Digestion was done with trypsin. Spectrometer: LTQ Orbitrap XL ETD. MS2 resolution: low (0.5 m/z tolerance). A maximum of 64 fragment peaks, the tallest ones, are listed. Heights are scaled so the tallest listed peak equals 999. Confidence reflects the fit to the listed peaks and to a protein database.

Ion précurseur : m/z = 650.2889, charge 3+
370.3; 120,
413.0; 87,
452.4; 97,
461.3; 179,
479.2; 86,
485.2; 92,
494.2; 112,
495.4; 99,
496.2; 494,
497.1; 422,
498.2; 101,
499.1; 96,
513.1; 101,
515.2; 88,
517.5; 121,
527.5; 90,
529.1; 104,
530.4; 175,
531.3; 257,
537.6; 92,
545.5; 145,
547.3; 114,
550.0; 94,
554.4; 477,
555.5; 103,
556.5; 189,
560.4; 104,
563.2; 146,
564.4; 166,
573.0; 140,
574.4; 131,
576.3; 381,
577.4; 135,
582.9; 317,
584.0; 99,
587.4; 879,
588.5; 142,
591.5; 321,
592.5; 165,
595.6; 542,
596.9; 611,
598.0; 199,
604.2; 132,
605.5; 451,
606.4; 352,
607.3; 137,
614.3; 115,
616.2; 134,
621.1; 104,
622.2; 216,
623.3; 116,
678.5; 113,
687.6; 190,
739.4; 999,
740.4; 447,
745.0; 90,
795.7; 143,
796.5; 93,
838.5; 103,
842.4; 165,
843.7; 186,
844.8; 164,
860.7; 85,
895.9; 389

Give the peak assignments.
461.3 [y4] | 554.4 [y10^2] | 556.5 [b12^2] | 576.3 [y5] | 577.4 [y5+i] | 687.6 [b14^2] | 739.4 [y6] | 740.4 [y6+i] | 745.0 [b15^2] | 838.5 [y7] | 842.4 [b9] | 860.7 [y16^2] | 895.9 [y17^2]

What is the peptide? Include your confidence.
GTAGEHSDSPDGVYDISNK
Confidence: 99%

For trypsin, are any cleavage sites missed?
Zero missed sites.

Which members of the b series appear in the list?
b9, b12, b14 and b15.

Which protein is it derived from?
Arginine kinase (O96507), residues 310 to 328; the same sequence is also encoded elsewhere (other genes: 4).

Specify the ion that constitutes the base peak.
Identity of m/z 739.4: y6 - the last 6 residues (YDISNK), charge 1+.